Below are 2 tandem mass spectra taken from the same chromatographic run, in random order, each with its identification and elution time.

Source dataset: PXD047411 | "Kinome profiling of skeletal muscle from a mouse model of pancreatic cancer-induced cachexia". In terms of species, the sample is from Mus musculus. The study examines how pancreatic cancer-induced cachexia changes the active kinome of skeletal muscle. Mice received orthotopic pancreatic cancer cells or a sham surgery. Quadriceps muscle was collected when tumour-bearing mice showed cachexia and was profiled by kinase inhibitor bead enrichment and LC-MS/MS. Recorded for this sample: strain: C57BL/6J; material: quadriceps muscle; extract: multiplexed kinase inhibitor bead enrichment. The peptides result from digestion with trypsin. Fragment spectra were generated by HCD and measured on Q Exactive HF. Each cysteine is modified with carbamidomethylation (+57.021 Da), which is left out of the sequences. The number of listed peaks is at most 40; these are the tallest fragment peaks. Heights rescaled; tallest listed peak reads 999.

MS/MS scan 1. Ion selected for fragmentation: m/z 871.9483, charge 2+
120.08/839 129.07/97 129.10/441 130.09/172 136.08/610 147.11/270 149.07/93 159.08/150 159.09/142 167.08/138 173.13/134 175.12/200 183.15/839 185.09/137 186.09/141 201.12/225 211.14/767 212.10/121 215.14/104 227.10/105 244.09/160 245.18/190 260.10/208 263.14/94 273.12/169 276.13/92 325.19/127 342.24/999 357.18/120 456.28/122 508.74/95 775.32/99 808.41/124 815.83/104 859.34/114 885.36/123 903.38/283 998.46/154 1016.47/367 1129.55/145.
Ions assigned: 245.18 is y2 | 260.10 is b2 | 273.12 is int(SAN) | 325.19 is int(NPL) | 342.24 is y3 | 357.18 is int(DQI) | 456.28 is y4 | 775.32 is b7 | 903.38 is b8 | 998.46 is b9-H2O | 1016.47 is b9 | 1129.55 is b10
Ranked matches:
  MQGTLEDQIISANPLL | high, 99%
RT (min): 119.3

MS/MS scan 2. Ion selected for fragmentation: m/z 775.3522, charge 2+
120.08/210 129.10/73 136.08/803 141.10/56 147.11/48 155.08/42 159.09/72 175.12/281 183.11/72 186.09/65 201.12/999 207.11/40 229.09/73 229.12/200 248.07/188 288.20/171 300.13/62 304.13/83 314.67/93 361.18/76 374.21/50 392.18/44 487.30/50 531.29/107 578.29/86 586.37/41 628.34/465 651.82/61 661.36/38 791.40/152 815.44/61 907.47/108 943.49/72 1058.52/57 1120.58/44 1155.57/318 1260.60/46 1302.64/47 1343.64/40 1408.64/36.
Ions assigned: 120.08 is imm(F) | 175.12 is y1 | 248.07 is b2 | 374.21 is y3 | 487.30 is y4 | 578.29 is y10^2+ | 586.37 is y5 | 651.82 is y11^2+ | 815.44 is y7 | 943.49 is y8 | 1058.52 is y9 | 1155.57 is y10 | 1302.64 is y11
Ranked matches:
  SCFPDQNDVIQAR | high, 99%
RT (min): 58.6